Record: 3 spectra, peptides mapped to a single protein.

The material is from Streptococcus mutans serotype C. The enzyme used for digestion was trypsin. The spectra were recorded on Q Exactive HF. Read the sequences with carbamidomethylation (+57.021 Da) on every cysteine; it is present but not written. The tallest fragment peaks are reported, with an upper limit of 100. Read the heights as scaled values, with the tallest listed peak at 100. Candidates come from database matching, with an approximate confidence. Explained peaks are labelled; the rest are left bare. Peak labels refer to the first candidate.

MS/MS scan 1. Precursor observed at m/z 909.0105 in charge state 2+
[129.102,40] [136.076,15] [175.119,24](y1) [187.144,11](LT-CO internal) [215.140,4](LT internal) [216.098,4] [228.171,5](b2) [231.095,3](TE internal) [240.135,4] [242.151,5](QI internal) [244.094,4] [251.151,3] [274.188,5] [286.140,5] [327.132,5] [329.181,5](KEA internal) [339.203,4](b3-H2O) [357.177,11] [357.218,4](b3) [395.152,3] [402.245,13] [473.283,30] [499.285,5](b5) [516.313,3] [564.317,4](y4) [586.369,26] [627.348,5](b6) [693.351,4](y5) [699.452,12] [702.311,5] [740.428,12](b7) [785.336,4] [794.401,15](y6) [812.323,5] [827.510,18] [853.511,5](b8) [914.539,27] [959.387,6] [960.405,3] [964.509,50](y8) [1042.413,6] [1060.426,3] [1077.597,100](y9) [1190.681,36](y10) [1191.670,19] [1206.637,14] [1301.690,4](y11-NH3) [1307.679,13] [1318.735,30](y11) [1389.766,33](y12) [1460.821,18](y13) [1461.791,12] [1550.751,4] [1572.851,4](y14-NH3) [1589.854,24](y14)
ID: VKEAAQILGLTEFLER
Chance of being right: 99%

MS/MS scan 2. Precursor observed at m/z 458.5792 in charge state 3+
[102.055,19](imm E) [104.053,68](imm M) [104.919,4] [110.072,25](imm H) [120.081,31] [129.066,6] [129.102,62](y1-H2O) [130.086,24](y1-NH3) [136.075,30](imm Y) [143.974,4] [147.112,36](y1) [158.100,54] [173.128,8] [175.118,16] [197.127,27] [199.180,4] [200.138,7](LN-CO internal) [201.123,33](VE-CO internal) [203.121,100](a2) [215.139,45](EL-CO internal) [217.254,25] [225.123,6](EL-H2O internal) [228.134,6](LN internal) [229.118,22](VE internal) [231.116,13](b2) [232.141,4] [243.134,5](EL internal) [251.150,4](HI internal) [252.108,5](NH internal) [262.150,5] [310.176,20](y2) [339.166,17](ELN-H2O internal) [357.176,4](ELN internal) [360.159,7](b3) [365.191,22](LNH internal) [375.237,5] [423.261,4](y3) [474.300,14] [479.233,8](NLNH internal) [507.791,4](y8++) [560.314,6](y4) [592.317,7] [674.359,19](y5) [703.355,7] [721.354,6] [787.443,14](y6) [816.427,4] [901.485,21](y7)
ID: MVELNLNHIYK
Chance of being right: 99%

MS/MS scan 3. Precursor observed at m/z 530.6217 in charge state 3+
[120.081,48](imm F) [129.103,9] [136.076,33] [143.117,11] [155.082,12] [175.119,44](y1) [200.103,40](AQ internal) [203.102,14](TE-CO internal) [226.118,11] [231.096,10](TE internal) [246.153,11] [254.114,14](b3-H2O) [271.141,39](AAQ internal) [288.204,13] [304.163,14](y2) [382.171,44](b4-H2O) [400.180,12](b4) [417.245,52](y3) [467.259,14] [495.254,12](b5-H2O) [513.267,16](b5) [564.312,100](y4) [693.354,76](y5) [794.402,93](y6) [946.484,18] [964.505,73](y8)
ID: EAAQILGLTEFLER
Chance of being right: 99%

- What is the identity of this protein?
  Multiple sugar-binding transport ATP-binding protein MsmK (msmK, Q00752).

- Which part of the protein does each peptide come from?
  MVELNLNHIYK (1-11), VKEAAQILGLTEFLER (116-131), EAAQILGLTEFLER (118-131).

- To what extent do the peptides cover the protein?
  27 of its 377 residues (7%).